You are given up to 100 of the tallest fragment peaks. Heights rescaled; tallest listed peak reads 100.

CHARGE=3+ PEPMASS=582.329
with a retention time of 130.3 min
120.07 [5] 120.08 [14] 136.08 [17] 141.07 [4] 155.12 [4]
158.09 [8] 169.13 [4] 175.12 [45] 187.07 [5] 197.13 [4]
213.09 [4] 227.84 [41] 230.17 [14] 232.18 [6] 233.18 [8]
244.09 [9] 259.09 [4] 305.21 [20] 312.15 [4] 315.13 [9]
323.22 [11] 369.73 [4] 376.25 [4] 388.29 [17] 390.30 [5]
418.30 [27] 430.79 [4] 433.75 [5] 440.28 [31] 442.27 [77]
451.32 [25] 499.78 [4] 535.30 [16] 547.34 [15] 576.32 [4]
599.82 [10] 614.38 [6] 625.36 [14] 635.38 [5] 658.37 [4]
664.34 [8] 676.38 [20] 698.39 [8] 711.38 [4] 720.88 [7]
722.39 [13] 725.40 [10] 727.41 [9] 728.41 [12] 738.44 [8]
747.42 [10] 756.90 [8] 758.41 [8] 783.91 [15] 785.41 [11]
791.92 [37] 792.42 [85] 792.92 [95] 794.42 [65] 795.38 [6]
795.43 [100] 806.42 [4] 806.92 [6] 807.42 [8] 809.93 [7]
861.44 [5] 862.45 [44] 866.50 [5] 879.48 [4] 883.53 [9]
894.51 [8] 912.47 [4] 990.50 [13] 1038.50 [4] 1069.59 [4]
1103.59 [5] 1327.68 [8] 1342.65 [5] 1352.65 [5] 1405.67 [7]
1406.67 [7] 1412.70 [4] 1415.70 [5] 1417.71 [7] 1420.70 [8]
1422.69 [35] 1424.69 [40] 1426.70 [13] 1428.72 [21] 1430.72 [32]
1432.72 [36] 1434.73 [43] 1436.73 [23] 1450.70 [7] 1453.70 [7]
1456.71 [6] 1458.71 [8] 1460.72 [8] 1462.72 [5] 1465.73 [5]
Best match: [+304.2071]-LEEAN[+0.9840]SMLTK[+304.2071] - 85%; alternatively something unlisted - 15%
Chemical formula: C63[13C]14H131N13[15N]4O25S
Bonds covered: 6 of 9
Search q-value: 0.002
Protein match: Rho-associated protein kinase 1 (ROCK1, Q13464)
Residues: 941-950
Protein's organism: Homo sapiens
Order not fixed by the main ion series: S6-T9
Peak annotations: y5^2 at 442.27; b5 at 862.45; b1 at 418.30; y1 at 451.32; b3 at 676.38; whole tag at 305.21; y7^2 at 535.30; b2 at 547.34; y8^2 at 599.82; b4 at 747.42; y5 at 883.53; y9^2 at 664.34; y9 at 1327.68; a1 at 390.30; y5-NH3 at 866.50; y5-NH3^2 at 433.75; precursor-H2O^3 at 576.32; b3-H2O at 658.37; y7 at 1069.59; y6^2 at 499.78

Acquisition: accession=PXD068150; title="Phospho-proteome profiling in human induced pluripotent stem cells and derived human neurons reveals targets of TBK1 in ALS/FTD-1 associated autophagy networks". Origin (species): Homo sapiens. Digestion enzyme: trypsin. The peptide ions were fragmented by HCD.